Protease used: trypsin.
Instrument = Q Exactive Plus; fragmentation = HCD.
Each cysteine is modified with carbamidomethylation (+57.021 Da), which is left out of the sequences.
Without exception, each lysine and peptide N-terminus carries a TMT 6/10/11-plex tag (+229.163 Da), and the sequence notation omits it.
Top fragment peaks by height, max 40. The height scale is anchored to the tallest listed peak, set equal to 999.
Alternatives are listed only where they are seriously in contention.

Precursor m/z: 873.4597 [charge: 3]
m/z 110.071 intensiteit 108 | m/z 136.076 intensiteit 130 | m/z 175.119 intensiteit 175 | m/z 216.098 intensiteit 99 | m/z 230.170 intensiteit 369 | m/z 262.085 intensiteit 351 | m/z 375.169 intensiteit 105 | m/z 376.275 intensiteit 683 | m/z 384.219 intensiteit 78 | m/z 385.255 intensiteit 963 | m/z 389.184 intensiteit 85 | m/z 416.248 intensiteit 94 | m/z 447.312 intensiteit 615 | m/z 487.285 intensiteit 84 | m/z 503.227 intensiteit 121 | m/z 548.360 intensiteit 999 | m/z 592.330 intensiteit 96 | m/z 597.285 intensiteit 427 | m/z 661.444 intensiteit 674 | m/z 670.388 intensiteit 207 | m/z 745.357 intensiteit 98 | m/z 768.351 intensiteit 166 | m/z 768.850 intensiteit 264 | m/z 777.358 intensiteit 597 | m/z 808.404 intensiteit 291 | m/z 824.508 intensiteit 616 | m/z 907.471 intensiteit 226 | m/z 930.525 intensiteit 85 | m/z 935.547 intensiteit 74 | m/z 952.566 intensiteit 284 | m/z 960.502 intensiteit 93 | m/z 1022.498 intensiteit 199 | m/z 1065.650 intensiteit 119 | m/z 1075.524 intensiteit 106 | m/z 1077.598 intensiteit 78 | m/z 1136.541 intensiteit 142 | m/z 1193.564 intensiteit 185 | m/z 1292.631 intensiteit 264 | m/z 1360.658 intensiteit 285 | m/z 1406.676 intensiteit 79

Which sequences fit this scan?
1. TNFTDVDNGVNM[Oxidation]LQYLTAK: 0.99

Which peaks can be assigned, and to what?
548.360 [y3]; 376.275 [y1]; 661.444 [y4]; 824.508 [y5]; 447.312 [y2]; 230.170 [intact tag]; 262.085 [internal NM[Oxidation]]; 808.404 [b5]; 952.566 [y6]; 1292.631 [b10]; 907.471 [b6]; 1022.498 [b7]; 1193.564 [b9]; 1136.541 [b8]; 136.076 [imm(Y)]; 503.227 [internal NM[Oxidation]LQ]; 1065.650 [y7]; 375.169 [internal NM[Oxidation]L]; 592.330 [b3]; 389.184 [internal M[Oxidation]LQ]; 1406.676 [b11]; 935.547 [y6-NH3]

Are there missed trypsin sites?
No site was missed.

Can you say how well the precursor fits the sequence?
The computed m/z is 873.4561; the error is therefore +4.2 ppm.

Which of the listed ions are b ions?
b3, b5, b6, b7, b8, b9, b10 and b11.